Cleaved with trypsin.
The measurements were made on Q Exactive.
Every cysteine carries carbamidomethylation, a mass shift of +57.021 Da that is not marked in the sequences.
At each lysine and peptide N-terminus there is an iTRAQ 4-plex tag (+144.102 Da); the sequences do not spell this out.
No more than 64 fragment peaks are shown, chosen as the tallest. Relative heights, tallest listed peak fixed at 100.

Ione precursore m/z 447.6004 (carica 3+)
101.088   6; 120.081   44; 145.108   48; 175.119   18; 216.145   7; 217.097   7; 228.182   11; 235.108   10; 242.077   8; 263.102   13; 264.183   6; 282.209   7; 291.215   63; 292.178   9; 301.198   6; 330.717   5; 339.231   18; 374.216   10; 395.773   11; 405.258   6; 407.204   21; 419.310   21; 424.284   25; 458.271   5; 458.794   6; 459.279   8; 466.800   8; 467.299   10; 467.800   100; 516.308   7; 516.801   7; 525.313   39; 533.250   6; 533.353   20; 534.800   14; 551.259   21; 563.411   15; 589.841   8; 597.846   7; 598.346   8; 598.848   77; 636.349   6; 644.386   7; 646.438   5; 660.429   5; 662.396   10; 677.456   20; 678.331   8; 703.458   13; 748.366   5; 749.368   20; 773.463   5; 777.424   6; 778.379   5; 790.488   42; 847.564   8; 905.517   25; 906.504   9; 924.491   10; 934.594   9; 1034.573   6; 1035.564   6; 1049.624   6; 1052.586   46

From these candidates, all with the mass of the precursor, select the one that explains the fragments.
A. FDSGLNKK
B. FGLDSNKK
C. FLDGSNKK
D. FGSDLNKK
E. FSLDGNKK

Result: A, FDSGLNKK. Matched fragment ions of the b and y series: 16 for A, 9 for B, 10 for C, 11 for D and 9 for E.

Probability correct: 0.99
Ion assignments:
mz,ion
291.22,y1 +K
563.41,y2 +K
282.21,y2^2
677.46,y3 +N
339.23,y3^2
395.77,y4^2 +L
847.56,y5 +G
424.28,y5^2
934.59,y6 +S
467.80,y6^2
1049.62,y7 +D
525.31,y7^2
292.18,b1 +F
407.20,b2 +D
551.26,b4 +SG
778.38,b6 +LN
660.43,y3-NH3
330.72,y3-NH3^2
458.79,y6-H2O^2
516.31,y7-H2O^2
516.80,y7-NH3^2
533.25,b4-H2O
264.18,a1
120.08,imm(F)
145.11,whole tag